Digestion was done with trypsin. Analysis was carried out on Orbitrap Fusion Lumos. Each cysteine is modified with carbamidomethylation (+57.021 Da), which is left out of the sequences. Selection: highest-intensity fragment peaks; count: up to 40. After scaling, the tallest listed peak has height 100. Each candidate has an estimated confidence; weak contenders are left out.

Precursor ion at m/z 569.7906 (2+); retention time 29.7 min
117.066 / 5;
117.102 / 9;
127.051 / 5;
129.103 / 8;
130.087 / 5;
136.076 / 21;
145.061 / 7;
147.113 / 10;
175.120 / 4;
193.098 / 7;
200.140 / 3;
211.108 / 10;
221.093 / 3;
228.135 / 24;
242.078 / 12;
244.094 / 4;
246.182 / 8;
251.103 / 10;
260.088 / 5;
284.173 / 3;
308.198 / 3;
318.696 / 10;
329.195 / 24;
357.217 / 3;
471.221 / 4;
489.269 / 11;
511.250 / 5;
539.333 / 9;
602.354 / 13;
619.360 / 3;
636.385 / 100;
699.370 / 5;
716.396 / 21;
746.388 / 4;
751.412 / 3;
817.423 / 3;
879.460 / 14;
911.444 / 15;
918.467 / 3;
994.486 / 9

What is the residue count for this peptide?
Peptide length = 10 residues.

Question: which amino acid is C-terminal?
That is arginine (R).

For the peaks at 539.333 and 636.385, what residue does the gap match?
The spacing of 97.052 matches proline (P), whose residue mass is 97.053.

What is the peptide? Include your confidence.
VQCDPPIPGR (confidence 99%)

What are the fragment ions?
175.120 y1, 200.140 a2, 211.108 b2-NH3, 228.135 b2, 308.198 internal-PPI, 318.696 y6^2, 329.195 y3, 511.250 y9-H2O^2, 539.333 y5, 619.360 y6-NH3, 636.385 y6, 751.412 y7, 911.444 y8

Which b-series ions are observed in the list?
b2.